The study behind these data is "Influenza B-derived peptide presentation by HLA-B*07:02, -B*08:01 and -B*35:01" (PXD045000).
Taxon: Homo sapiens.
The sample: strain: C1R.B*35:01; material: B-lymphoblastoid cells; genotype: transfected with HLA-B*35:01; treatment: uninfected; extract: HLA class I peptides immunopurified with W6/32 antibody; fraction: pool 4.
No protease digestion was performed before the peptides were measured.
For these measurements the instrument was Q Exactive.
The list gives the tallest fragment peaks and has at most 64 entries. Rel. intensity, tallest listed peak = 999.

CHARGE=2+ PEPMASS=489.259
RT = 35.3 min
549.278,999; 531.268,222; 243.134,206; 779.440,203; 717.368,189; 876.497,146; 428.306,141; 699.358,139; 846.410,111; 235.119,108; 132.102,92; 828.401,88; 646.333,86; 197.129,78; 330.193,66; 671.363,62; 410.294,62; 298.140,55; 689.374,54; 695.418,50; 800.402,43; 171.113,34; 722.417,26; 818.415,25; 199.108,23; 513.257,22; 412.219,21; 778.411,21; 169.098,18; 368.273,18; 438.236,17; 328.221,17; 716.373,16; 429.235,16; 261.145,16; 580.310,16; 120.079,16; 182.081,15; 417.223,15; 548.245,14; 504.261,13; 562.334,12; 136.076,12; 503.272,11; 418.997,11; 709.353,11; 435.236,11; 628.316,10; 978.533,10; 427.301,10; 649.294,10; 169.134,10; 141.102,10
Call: HPLSNPAEL (confidence 99%)
PTMs: none
Molecular formula: C43H68N12O14
Monoisotopic mass: 976.4978 Da
Backbone bonds with an ion: 6 of 8
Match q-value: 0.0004
Species: Homo sapiens
Observed mass: 976.503 Da
Residues whose order the peaks leave open: H1-P2, L3-S4
Peak assignments: 549.278 [b5], 531.268 [b5-H2O], 243.134 [y2-H2O], 717.368 [b7], 699.358 [b7-H2O], 846.410 [b8], 235.119 [b2], 132.102 [y1], 828.401 [b8-H2O], 646.333 [b6], 330.193 [b3-H2O], 298.140 [int PAE], 689.374 [a7], 818.415 [a8], 412.219 [int PLSN], 169.098 [int PA], 429.235 [y4], 261.145 [y2], 580.310 [int PLSNPA], 417.223 [b4-H2O], 435.236 [b4], 628.316 [b6-H2O], 141.102 [int PA-CO]